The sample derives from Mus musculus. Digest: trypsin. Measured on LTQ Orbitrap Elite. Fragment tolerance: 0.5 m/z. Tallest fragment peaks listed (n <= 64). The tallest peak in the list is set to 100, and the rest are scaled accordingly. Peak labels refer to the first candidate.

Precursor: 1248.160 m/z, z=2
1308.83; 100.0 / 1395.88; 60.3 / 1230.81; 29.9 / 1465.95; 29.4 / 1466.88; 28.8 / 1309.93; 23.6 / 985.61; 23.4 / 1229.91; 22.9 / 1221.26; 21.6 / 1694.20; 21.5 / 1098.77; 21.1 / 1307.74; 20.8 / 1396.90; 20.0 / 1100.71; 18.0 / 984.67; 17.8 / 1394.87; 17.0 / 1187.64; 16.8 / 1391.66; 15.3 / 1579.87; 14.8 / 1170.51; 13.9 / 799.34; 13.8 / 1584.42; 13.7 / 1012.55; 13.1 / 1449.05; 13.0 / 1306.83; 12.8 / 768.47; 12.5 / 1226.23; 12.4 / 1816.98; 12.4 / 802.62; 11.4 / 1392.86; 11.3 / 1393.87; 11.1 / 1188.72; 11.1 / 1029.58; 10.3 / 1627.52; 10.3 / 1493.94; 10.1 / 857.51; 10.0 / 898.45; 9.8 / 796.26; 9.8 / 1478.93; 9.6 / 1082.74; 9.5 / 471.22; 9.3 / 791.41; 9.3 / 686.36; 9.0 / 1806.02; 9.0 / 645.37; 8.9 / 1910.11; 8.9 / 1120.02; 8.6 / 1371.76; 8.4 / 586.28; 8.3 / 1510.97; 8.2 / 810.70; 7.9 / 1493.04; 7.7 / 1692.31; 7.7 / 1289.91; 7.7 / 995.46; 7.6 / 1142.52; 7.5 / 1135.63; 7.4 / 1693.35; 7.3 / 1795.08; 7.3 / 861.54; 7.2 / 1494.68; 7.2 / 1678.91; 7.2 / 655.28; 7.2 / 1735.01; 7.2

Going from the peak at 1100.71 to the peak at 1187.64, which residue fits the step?
Peak-to-peak difference 86.93; matches serine (S), residue mass 87.03.

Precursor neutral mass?
Computed: 2494.305 Da. Method: (m/z − 1.00728) × 2.

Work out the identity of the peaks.
y4 471.22
y5 +D 586.28
y7 +NV 799.34
y9 +SV 985.61
y10 +L 1098.77
y12 +PL 1308.83
y12^2+ 655.28
y13 +S 1395.88
y15 +LA 1579.87
y16 +N 1694.20
b7 802.62
b9 +NL 1029.58
b10 +A 1100.71
b11 +S 1187.64
b14 +PLL 1510.97
b18 1910.11
b9-NH3 1012.55
b10-H2O 1082.74
b14-H2O 1493.04
b14-NH3 1493.94
b16-H2O 1678.91
y8 or b8-H2O 898.45
b11 isotope 1188.72
y12 isotope 1309.93
y13 isotope 1396.90

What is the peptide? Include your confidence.
LNVTSTWNLASPLLSVNVDGTQR[+10.0083] [99%]

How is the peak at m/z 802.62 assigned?
m/z 802.62 is due to b7, that is, the first 7 residues (LNVTSTW), charge 1+.

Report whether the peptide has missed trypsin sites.
Count: 0.